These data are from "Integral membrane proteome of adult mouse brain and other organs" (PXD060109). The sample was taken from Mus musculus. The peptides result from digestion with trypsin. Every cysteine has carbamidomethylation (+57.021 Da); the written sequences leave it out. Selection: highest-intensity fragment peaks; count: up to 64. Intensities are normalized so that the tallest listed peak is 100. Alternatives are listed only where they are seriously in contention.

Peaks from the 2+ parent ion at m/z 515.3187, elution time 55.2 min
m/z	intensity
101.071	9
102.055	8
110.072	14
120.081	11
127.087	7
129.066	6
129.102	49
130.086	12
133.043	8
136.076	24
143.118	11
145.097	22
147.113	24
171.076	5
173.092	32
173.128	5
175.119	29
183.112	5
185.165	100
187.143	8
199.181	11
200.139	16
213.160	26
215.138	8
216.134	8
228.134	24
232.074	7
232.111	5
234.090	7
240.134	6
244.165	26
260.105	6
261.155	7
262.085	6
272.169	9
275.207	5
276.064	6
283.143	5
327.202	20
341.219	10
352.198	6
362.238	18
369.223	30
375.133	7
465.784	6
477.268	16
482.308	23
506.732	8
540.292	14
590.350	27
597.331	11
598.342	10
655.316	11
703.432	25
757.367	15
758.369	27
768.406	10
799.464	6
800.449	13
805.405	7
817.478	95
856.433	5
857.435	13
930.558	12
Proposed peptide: VINLIDSKK
Estimated confidence: 99%
Error: -0.1 ppm
Matched intensity: 46%
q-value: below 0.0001
Protein: Aldehyde dehydrogenase, dimeric NADP-preferring (Aldh3a1, P47739)
Protein positions: 294-302
Neutral mass: 1028.623 Da
Labelled peaks:
147.113: y1 +K
275.207: y2 +K
362.238: y3 +S
477.268: y4 +D
590.350: y5 +I
703.432: y6 +L
817.478: y7 +N
930.558: y8 +I
465.784: y8(2+)
213.160: b2 +VI
327.202: b3 +N
129.102: y1-18
130.086: y1-17
799.464: y7-18
800.449: y7-17
185.165: a2
341.219: internal INL
Apparently also in the isolation window: TAVCDIPPR, charge 2, m/z 514.76; its peaks: b2 173.092, y1 175.119, y2 272.169, y3 369.223, y4 482.308, y5 597.331, y6 757.367, y7 856.433